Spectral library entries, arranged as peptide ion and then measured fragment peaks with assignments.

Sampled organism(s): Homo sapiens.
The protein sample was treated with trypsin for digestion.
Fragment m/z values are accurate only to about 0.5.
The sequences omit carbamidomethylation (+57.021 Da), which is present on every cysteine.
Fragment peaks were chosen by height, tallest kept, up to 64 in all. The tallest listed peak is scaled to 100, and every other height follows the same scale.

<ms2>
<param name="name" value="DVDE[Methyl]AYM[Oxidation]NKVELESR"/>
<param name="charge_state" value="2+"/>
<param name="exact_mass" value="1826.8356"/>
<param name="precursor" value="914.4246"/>
<data>
<Peak m_z="1567.6" RelativeIntensity="1" assignment="b13 isotope"/>
<Peak m_z="1566.6" RelativeIntensity="2" assignment="b13"/>
<Peak m_z="1502.8" RelativeIntensity="1"/>
<Peak m_z="1438.7" RelativeIntensity="1"/>
<Peak m_z="1437.6" RelativeIntensity="1" assignment="b12"/>
<Peak m_z="1355.6" RelativeIntensity="2"/>
<Peak m_z="1325.6" RelativeIntensity="1"/>
<Peak m_z="1324.2" RelativeIntensity="2"/>
<Peak m_z="1298.5" RelativeIntensity="1"/>
<Peak m_z="1292.7" RelativeIntensity="1"/>
<Peak m_z="1291.7" RelativeIntensity="1"/>
<Peak m_z="1285.6" RelativeIntensity="3"/>
<Peak m_z="1284.6" RelativeIntensity="3" assignment="y10"/>
<Peak m_z="1221.5" RelativeIntensity="2"/>
<Peak m_z="1220.6" RelativeIntensity="4"/>
<Peak m_z="1196.5" RelativeIntensity="2" assignment="b10 isotope"/>
<Peak m_z="1195.6" RelativeIntensity="2" assignment="b10"/>
<Peak m_z="1131.5" RelativeIntensity="2"/>
<Peak m_z="1122.5" RelativeIntensity="2" assignment="y9 isotope"/>
<Peak m_z="1121.5" RelativeIntensity="3" assignment="y9"/>
<Peak m_z="1058.6" RelativeIntensity="2"/>
<Peak m_z="1057.5" RelativeIntensity="4"/>
<Peak m_z="975.6" RelativeIntensity="3" assignment="y8 isotope"/>
<Peak m_z="974.4" RelativeIntensity="4" assignment="y8"/>
<Peak m_z="896.1" RelativeIntensity="7"/>
<Peak m_z="892.4" RelativeIntensity="4"/>
<Peak m_z="886.0" RelativeIntensity="5"/>
<Peak m_z="883.4" RelativeIntensity="21"/>
<Peak m_z="882.5" RelativeIntensity="100"/>
<Peak m_z="874.5" RelativeIntensity="5"/>
<Peak m_z="873.7" RelativeIntensity="10"/>
<Peak m_z="857.0" RelativeIntensity="8" assignment="y14^2+"/>
<Peak m_z="825.0" RelativeIntensity="2"/>
<Peak m_z="808.4" RelativeIntensity="2"/>
<Peak m_z="807.5" RelativeIntensity="7" assignment="y13^2+"/>
<Peak m_z="798.8" RelativeIntensity="2"/>
<Peak m_z="775.6" RelativeIntensity="3"/>
<Peak m_z="750.1" RelativeIntensity="12" assignment="y12^2+"/>
<Peak m_z="742.0" RelativeIntensity="1"/>
<Peak m_z="741.1" RelativeIntensity="5"/>
<Peak m_z="734.2" RelativeIntensity="2"/>
<Peak m_z="733.4" RelativeIntensity="3" assignment="y6 isotope"/>
<Peak m_z="732.3" RelativeIntensity="7" assignment="y6"/>
<Peak m_z="718.1" RelativeIntensity="6"/>
<Peak m_z="678.4" RelativeIntensity="2" assignment="y11^2+"/>
<Peak m_z="642.9" RelativeIntensity="3" assignment="y10^2+"/>
<Peak m_z="634.4" RelativeIntensity="2" assignment="y5 isotope"/>
<Peak m_z="633.4" RelativeIntensity="6" assignment="y5"/>
<Peak m_z="615.4" RelativeIntensity="1"/>
<Peak m_z="544.2" RelativeIntensity="2" assignment="b5"/>
<Peak m_z="504.2" RelativeIntensity="4" assignment="y4"/>
<Peak m_z="473.3" RelativeIntensity="1"/>
<Peak m_z="446.2" RelativeIntensity="1"/>
<Peak m_z="391.2" RelativeIntensity="1"/>
<Peak m_z="330.2" RelativeIntensity="2"/>
<Peak m_z="262.1" RelativeIntensity="1" assignment="y2"/>
</data>
</ms2>
Certainty: 0.90